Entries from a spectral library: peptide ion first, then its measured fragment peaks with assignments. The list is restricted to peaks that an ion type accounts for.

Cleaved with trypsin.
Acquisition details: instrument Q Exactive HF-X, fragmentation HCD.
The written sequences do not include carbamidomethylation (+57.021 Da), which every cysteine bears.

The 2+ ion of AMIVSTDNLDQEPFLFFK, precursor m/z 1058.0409
• 120.083 → 1485 immonium F
• 129.104 → 1142 y1-H2O
• 130.088 → 729 y1-NH3
• 147.115 → 1949 y1
• 175.092 → 2004 a2
• 185.168 → 1006 int IV-CO
• 201.127 → 567 int LD-CO
• 203.088 → 8339 b2
• 213.163 → 875 int IV
• 228.137 → 462 int NL
• 229.120 → 424 int LD
• 294.185 → 3894 y2
• 300.195 → 400 int IVS
• 316.173 → 9999 b3
• 358.219 → 471 int PFL
• 387.247 → 1007 a4
• 415.242 → 1885 b4
• 441.257 → 4863 y3
• 502.275 → 633 b5
• 554.343 → 1362 y4
• 798.467 → 7470 y6
• 832.404 → 479 b8
• 909.492 → 664 y7-H2O
• 927.510 → 1572 y7
• 1038.548 → 664 y8-NH3
• 1049.533 → 425 precursor-NH3 2+
• 1055.567 → 1243 y8
• 1170.600 → 3818 y9
• 1283.673 → 1236 y10
• 1397.735 → 1620 y11
• 1512.751 → 1433 y12
• 1613.809 → 1506 y13
• 1700.832 → 3354 y14
• 1799.895 → 1110 y15
Probability correct: 99%

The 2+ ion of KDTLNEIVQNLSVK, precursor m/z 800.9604
• 101.109 → 1038 a1
• 129.104 → 9999 y1-H2O
• 130.088 → 2495 y1-NH3
• 147.115 → 6185 y1
• 226.122 → 2279 b2-H2O
• 228.138 → 1711 int LN
• 243.113 → 1112 int QN
• 244.133 → 5008 b2
• 246.185 → 3761 y2
• 333.218 → 5828 y3
• 345.182 → 1466 b3
• 430.273 → 1112 a4
• 446.304 → 1806 y4
• 458.271 → 1950 b4
• 555.285 → 2174 b5-NH3
• 560.349 → 3033 y5
• 572.316 → 1193 b5
• 578.312 → 1496 b10 2+
• 634.856 → 1161 b11 2+
• 669.363 → 975 b12-H2O 2+
• 671.383 → 1163 y6-NH3
• 684.327 → 1495 b6-NH3
• 688.409 → 4274 y6
• 701.355 → 2409 b6
• 787.478 → 6424 y7
• 791.955 → 4634 precursor-H2O 2+
• 792.451 → 6243 precursor-NH3 2+
• 797.417 → 1063 b7-NH3
• 814.442 → 3408 b7
• 900.563 → 4876 y8
• 913.511 → 3265 b8
• 1029.608 → 3712 y9
• 1041.574 → 1913 b9
• 1143.651 → 5934 y10
• 1155.616 → 1729 b10
• 1256.733 → 1658 y11
• 1268.701 → 1544 b11
• 1355.729 → 1617 b12
• 1357.782 → 2207 y12
• 1454.818 → 997 b13
• 1472.813 → 2894 y13
Probability correct: 99%

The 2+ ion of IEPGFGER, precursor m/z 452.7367
• 102.057 → 763 immonium E
• 175.122 → 1427 y1
• 215.142 → 5405 a2
• 243.138 → 2728 b2
• 331.671 → 9070 y6 2+
• 361.188 → 1063 y3
• 508.257 → 1208 y4
• 565.281 → 4145 y5
• 662.335 → 9999 y6
Probability correct: 98%

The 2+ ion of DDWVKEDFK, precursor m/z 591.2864
• 120.083 → 2940 immonium F
• 129.104 → 5932 y1-H2O
• 130.089 → 3063 y1-NH3
• 147.115 → 6506 y1
• 159.094 → 9999 immonium W
• 276.176 → 854 y2-H2O
• 294.186 → 8845 y2
• 373.178 → 1697 int KED
• 409.213 → 783 y3
• 417.147 → 3652 b3
• 476.259 → 1826 y7 2+
• 516.216 → 851 b4
• 533.771 → 901 y8 2+
• 538.257 → 1395 y4
• 666.354 → 3718 y5
• 773.350 → 941 b6
• 888.382 → 2731 b7
• 951.512 → 918 y7
Probability correct: 99%

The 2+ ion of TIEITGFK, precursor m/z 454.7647
• 120.083 → 1406 immonium F
• 129.104 → 630 y1-H2O
• 130.088 → 405 y1-NH3
• 147.115 → 851 y1
• 187.147 → 9999 a2
• 197.131 → 340 b2-H2O
• 215.142 → 1582 b2
• 243.137 → 343 int IE
• 294.186 → 499 y2
• 326.176 → 177 b3-H2O
• 344.190 → 205 b3
• 351.208 → 814 y3
• 401.208 → 160 int EITG
• 452.256 → 1398 y4
• 565.342 → 921 y5
• 676.375 → 903 y6-H2O
• 677.356 → 389 y6-NH3
• 694.386 → 4814 y6
• 807.471 → 309 y7
Probability correct: 99%

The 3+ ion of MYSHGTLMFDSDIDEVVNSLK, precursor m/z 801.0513
• 104.055 → 2308 immonium M
• 120.083 → 4914 immonium F
• 129.104 → 1423 y1-H2O
• 130.088 → 747 y1-NH3
• 136.078 → 1598 immonium Y
• 147.115 → 1661 y1
• 173.131 → 602 int SL-CO
• 187.147 → 668 int TL-CO
• 201.126 → 2185 int SL
• 203.069 → 746 int DS
• 215.142 → 1373 int TL
• 229.122 → 1311 int DI
• 235.111 → 887 int FD-CO
• 245.079 → 962 int DE
• 260.200 → 658 y2
• 263.107 → 1700 int FD
• 267.119 → 1349 a2
• 300.086 → 1066 int DSD-H2O
• 318.097 → 995 int DSD
• 344.150 → 825 int DID
• 347.233 → 1020 y3
• 350.139 → 1396 int FDS
• 394.149 → 721 int MFD
• 461.277 → 2741 y4
• 465.168 → 1368 int FDSD
• 560.347 → 4067 y5
• 592.253 → 1038 b10 2+
• 659.419 → 2856 y6
• 677.280 → 1107 b6
• 693.286 → 1305 b12 2+
• 772.353 → 1350 b7-H2O
• 788.464 → 2964 y7
• 790.361 → 3144 b7
• 903.492 → 9999 y8
• 921.407 → 4526 b8
• 1016.573 → 2116 y9
• 1068.481 → 1525 b9
• 1131.612 → 1605 y10
• 1183.507 → 1099 b10
• 1333.655 → 1078 y12
• 1385.567 → 2820 b12
Probability correct: 99%